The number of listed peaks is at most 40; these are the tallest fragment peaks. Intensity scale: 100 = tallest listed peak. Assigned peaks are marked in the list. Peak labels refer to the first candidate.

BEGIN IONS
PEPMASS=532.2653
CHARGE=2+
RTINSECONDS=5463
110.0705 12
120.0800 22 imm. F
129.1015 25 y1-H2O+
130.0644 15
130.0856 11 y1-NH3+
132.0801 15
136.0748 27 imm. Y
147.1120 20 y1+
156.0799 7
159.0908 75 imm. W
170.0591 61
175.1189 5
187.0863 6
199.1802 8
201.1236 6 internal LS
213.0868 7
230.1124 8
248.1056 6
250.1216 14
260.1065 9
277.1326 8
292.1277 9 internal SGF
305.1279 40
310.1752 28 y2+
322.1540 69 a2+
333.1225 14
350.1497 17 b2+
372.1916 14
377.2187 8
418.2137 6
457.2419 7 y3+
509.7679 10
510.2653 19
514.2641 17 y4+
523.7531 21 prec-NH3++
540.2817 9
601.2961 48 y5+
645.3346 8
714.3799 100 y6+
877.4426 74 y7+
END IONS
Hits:
1. WYLSGFYK	99%
Modifications: none | Formula: C55H70N10O12 | Precursor error: -1.3 ppm | Share of listed intensity explained: 65% | Backbone bonds with an ion: 7 of 7 | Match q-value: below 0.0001 | Measured neutral mass: 1062.516 Da | Order not shown by the fragments: none

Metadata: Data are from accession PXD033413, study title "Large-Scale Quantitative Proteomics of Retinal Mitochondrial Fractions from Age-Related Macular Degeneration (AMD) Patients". Species of origin: Homo sapiens. Conditions of this sample: material: retinal pigment epithelium, organelle-enriched fraction; clinical group: early AMD (Minnesota Grading System stage 2). Peptides were produced with trypsin as the protease. For these measurements the instrument was Orbitrap Fusion Lumos.